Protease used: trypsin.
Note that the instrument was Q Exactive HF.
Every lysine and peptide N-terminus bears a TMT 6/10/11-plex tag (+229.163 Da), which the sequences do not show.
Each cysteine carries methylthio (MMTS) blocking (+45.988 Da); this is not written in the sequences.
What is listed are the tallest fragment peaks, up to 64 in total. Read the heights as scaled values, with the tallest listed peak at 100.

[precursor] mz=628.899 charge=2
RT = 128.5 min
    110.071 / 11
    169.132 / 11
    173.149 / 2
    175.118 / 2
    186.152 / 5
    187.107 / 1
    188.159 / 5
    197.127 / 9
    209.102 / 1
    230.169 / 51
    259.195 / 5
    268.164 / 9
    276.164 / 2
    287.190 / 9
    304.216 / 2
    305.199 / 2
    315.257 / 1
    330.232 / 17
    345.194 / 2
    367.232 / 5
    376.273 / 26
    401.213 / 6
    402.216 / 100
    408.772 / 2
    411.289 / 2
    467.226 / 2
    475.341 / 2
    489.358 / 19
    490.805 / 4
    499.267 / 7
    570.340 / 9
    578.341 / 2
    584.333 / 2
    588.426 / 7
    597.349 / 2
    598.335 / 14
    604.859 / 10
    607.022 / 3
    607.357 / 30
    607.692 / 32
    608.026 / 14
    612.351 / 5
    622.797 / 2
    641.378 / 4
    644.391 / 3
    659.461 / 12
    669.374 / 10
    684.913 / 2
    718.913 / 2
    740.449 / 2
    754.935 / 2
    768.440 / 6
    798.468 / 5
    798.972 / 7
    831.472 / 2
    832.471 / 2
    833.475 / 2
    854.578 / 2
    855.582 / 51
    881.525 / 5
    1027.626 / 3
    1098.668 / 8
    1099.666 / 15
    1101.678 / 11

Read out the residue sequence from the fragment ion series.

Precursor m/z = 628.899, charge = 2+, neutral mass = 1255.783 Da.

In the y series, reading runs from the C-terminus and begins at water plus a proton (19.018):
y1 376.273: +357.255 = K(+229.16)
y2 489.358: +113.085 = L/I
y3 588.426: +99.068 = V
y4 659.461: +71.035 = A
y6 855.582: +196.121 = a gap that could be P + V
Between the last y ion and the whole peptide (MH+): 401.21 = a gap that could be D + G, after taking off the terminal +229.16

Here is the b series, read from the N-terminus and starting from a proton (1.007):
b1 287.190: +286.183 = G with the terminal +229.16
b2 402.216: +115.026 = D
b3 499.267: +97.051 = P
b4 598.335: +99.068 = V
b5 669.374: +71.039 = A
b6 768.440: +99.066 = V
b7 881.525: +113.085 = L/I
From the end of the b ladder to the whole peptide (MH+, less water): 357.26 = K(+229.16)

The matching sequence is GDPVAVLK, which has a calculated mass of 1255.791 Da. The masses do not tell L from I, so that choice is not read from the ladders.

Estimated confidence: 99%
Annotated peaks: internal PV-CO at 169.132, internal PV at 197.127, whole tag at 230.169, a1 at 259.195, internal PVA at 268.164, b1 at 287.190, y4^2 at 330.232, internal PVAV at 367.232, y1 at 376.273, b2 at 402.216, y2 at 489.358, b3 at 499.267, a4 at 570.340, y3 at 588.426, b4 at 598.335, a5 at 641.378, y4 at 659.461, b5 at 669.374, a6 at 740.449, b6 at 768.440, y6 at 855.582, b7 at 881.525